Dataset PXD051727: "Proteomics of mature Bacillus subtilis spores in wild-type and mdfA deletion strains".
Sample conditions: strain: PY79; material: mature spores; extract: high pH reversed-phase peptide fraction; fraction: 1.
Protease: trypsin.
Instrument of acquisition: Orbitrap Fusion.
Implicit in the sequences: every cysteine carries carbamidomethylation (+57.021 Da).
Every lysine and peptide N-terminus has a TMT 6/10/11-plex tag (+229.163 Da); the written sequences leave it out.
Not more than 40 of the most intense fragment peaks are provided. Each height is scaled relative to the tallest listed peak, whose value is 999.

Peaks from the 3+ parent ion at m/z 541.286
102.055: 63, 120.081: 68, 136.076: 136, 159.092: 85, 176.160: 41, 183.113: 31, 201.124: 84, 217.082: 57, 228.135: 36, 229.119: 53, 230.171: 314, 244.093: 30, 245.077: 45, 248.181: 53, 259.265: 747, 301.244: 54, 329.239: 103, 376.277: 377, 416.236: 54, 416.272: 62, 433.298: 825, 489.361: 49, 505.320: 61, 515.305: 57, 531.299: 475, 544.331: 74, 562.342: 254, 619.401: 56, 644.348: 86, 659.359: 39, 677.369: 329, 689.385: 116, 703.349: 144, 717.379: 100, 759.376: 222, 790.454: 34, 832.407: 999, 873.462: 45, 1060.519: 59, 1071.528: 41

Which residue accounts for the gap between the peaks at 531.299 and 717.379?
The interval measures 186.080 and matches tryptophan (W), residue mass 186.079.

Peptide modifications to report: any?
Negative.

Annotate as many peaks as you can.
102.055 (imm(E)), 159.092 (imm(W)), 201.124 (internal-DL-28), 217.082 (internal-DE-28), 229.119 (internal-DL), 230.171 (intact tag), 245.077 (internal-DE), 301.244 (a1), 329.239 (b1), 376.277 (y1), 416.272 (b2), 433.298 (y2), 531.299 (b3), 544.331 (y3-18), 562.342 (y3), 659.359 (y4-18), 677.369 (y4), 689.385 (a4), 717.379 (b4), 790.454 (y5), 832.407 (b5), 1060.519 (b7)

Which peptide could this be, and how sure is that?
VSDWDLDEGK (0.99)

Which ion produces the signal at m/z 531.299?
What appears at m/z 531.299 is b3, namely the first 3 residues (VSD), charge 1+.

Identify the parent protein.
Putative efflux system component YhbJ (yhbJ, O31593), residues 68 to 77.